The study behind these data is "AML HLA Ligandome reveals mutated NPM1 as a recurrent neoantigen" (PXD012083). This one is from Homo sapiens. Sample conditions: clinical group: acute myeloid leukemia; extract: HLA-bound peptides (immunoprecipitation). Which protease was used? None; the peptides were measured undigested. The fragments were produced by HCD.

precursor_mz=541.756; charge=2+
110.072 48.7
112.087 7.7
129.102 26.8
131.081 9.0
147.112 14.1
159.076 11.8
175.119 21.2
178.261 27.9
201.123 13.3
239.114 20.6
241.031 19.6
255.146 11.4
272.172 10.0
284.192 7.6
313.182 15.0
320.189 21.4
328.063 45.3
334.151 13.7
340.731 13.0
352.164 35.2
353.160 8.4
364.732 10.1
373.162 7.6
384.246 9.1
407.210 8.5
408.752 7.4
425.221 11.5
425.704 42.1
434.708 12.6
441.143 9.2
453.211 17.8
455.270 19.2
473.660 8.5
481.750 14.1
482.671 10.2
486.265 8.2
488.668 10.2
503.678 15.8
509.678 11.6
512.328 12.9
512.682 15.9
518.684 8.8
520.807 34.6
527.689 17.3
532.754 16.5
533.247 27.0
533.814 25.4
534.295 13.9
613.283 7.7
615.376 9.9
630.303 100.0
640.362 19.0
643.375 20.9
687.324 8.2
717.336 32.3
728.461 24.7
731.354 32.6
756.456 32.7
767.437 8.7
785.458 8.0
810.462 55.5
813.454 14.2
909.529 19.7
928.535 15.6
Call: DVHTPPGCTR
Reliability: high, 99%
Mods: none; Formula: C44H71N15O15S; Theoretical neutral mass: 1081.4975 Da; Intensity explained: 31%; Bonds covered: 5 of 9; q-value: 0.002; Protein match: Bromodomain-containing protein 1 (BRD1, O95696); Position in protein: 386-395; Precursor neutral mass: 1081.497 Da
Interpreted peaks:
110.072 48.7 = H immonium
112.087 7.7 = R-NH3 immonium
129.102 26.8 = ?
131.081 9.0 = ?
147.112 14.1 = ?
159.076 11.8 = ?
175.119 21.2 = y1
178.261 27.9 = ?
201.123 13.3 = ?
239.114 20.6 = ?
241.031 19.6 = ?
255.146 11.4 = ?
272.172 10.0 = ?
284.192 7.6 = ?
313.182 15.0 = ?
320.189 21.4 = ?
328.063 45.3 = ?
334.151 13.7 = b3-H2O
340.731 13.0 = ?
352.164 35.2 = b3
353.160 8.4 = ?
364.732 10.1 = ?
373.162 7.6 = ?
384.246 9.1 = ?
407.210 8.5 = ?
408.752 7.4 = ?
425.221 11.5 = ?
425.704 42.1 = y8-H2O++
434.708 12.6 = y8++
441.143 9.2 = ?
453.211 17.8 = b4
455.270 19.2 = ?
473.660 8.5 = ?
481.750 14.1 = ?
482.671 10.2 = ?
486.265 8.2 = ?
488.668 10.2 = ?
503.678 15.8 = ?
509.678 11.6 = ?
512.328 12.9 = ?
512.682 15.9 = ?
518.684 8.8 = ?
520.807 34.6 = ?
527.689 17.3 = ?
532.754 16.5 = precursor-H2O++
533.247 27.0 = y5
533.814 25.4 = ?
534.295 13.9 = ?
613.283 7.7 = y6-NH3
615.376 9.9 = ?
630.303 100.0 = y6
640.362 19.0 = ?
643.375 20.9 = ?
687.324 8.2 = ?
717.336 32.3 = ?
728.461 24.7 = ?
731.354 32.6 = y7
756.456 32.7 = ?
767.437 8.7 = ?
785.458 8.0 = ?
810.462 55.5 = ?
813.454 14.2 = ?
909.529 19.7 = ?
928.535 15.6 = ?